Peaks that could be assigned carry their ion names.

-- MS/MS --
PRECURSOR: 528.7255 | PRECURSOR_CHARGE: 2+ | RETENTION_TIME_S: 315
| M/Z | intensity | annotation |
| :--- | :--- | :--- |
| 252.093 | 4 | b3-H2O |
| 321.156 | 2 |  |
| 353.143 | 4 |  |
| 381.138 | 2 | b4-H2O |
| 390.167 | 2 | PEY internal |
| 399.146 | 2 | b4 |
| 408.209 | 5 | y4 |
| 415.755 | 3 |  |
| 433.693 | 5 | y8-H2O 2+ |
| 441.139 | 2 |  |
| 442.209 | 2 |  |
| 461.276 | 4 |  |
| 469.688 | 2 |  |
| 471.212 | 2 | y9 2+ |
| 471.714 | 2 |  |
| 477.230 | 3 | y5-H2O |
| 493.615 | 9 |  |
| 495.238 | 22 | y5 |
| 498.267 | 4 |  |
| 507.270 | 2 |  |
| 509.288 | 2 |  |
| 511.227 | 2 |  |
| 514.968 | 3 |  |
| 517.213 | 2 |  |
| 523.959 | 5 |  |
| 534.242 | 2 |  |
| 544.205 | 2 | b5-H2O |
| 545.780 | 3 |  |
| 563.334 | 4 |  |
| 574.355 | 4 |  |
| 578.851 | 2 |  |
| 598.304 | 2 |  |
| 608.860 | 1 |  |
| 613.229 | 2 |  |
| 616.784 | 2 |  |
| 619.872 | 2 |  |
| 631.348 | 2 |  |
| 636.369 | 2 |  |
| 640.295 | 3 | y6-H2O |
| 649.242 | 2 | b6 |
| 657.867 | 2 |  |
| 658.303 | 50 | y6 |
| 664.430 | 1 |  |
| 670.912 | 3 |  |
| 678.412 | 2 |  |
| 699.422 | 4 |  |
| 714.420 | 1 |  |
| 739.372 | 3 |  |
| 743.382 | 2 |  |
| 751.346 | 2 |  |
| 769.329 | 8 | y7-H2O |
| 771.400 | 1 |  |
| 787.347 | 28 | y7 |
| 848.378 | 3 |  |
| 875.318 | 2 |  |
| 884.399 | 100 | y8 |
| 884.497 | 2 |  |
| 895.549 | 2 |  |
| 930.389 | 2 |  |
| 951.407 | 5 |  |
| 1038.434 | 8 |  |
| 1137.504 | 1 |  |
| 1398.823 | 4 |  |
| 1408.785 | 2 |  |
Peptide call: DGPEYSSSSK, confident, 99%
Molecular formula: C43H65N11O20
Calculated monoisotopic mass: 1055.4407 Da
Bond coverage: 6 of 9
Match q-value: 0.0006
Precursor neutral mass: 1055.436 Da
Specificity: one end was not made by the enzyme

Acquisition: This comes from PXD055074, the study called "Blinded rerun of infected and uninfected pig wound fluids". The biological source of the sample is Sus scrofa domesticus. Sample conditions: material: wound fluid from dressing; time: 24 hours post infection (day 1); extract: endogenous peptides (30 kDa filtrate). The proteins had been digested by trypsin. Recorded on timsTOF HT.